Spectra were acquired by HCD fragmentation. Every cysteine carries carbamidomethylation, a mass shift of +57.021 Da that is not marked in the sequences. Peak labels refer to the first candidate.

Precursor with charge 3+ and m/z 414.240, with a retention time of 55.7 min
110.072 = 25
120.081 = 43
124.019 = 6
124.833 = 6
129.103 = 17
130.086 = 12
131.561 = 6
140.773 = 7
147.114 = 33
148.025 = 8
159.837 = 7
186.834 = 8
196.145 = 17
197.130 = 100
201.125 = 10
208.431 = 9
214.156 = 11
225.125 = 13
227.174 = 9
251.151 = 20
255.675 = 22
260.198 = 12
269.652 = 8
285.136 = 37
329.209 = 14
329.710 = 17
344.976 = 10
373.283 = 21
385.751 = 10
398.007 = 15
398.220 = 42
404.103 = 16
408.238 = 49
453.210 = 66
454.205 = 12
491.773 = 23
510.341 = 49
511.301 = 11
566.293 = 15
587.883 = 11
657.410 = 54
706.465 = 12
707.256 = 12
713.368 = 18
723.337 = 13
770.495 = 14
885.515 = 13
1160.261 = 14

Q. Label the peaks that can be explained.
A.
* 147.114 = y1 +K
* 260.198 = y2 +L
* 373.283 = y3 +L
* 510.341 = y4 +H
* 255.675 = y4 2+
* 657.410 = y5 +F
* 329.209 = y5 2+
* 770.495 = y6 +I
* 385.751 = y6 2+
* 885.515 = y7 +D
* 129.103 = y1-H2O
* 130.086 = y1-NH3
* 491.773 = y8-NH3 2+
* 225.125 = b2-NH3
* 453.210 = b4-H2O
* 566.293 = b5-H2O
* 713.368 = b6-H2O
* 214.156 = a2
* 408.238 = precursor-H2O 3+
* 251.151 = internal HL
* 285.136 = internal FH
* 398.220 = internal IFH
* 511.301 = internal IFHL
* 110.072 = H immonium
* 120.081 = F immonium

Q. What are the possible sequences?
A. QLNDIFHLLK (secure, 99%)

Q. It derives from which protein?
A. Tryptophan 5-hydroxylase 1 (TPH1, P17752), residues 72 to 81.